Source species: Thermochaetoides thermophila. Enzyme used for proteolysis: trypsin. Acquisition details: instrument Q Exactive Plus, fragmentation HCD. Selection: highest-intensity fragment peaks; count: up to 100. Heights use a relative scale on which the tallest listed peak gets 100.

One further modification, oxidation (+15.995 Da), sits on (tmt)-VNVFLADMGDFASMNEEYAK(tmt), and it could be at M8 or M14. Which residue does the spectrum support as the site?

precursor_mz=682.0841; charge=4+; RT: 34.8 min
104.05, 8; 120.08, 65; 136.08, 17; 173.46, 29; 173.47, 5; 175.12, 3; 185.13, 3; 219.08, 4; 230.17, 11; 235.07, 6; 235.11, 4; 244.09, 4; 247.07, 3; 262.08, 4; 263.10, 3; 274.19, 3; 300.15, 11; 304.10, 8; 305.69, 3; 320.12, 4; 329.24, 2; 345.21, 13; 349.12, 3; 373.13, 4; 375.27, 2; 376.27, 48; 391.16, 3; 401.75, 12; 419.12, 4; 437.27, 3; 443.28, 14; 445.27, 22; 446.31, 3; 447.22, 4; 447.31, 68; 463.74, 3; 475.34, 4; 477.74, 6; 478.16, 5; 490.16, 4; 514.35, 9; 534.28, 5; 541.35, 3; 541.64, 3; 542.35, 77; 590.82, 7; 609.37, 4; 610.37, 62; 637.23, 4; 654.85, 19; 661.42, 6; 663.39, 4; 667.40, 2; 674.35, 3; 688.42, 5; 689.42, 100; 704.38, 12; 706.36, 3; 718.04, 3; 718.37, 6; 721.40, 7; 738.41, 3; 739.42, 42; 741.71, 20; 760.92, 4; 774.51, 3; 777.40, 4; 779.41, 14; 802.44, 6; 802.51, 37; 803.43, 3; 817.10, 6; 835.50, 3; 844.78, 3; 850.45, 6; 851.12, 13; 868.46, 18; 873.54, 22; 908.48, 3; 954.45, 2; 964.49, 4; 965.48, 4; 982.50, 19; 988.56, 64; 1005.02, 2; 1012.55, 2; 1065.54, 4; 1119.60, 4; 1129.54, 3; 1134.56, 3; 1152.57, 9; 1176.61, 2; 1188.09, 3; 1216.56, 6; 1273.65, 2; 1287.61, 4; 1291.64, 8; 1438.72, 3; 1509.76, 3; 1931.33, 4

The site is M14, and the peptide is written (tmt)-VNVFLADMGDFASM(ox)NEEYAK(tmt). A fit to y8 at 1216.56, y9 at 1287.61 and b10 at 1291.64 is obtained with M14 and not with M8.

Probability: 99%
Assignments: 376.27 y1; 447.31 y2; 610.37 y3; 305.69 y3^2; 739.42 y4; 868.46 y5; 982.50 y6; 1129.54 y7; 1216.56 y8; 1287.61 y9; 329.24 b1; 443.28 b2; 542.35 b3; 689.42 b4; 802.51 b5; 873.54 b6; 988.56 b7; 1119.60 b8; 1291.64 b10; 1438.72 b11; 1509.76 b12; 721.40 y4-H2O; 850.45 y5-H2O; 964.49 y6-H2O; 965.48 y6-NH3; 1065.54 y7-CH4SO; 1152.57 y8-CH4SO; 1273.65 b10-H2O; 514.35 a3; 661.42 a4; 774.51 a5; 185.13 internal LA; 219.08 internal DM-CO; 235.07 internal SM(ox); 235.11 internal YA; 244.09 internal NE; 247.07 internal DM; 262.08 internal M(ox)N; 263.10 internal DF; 300.15 internal LAD; 304.10 internal DMG; 320.12 internal GDF; 349.12 internal SM(ox)N; 373.13 internal NEE; 391.16 internal GDFA; 419.12 internal DMGD; 447.22 internal FLAD; 478.16 internal SM(ox)NE; 104.05 M immonium; 120.08 F immonium; 136.08 Y immonium; 230.17 whole tag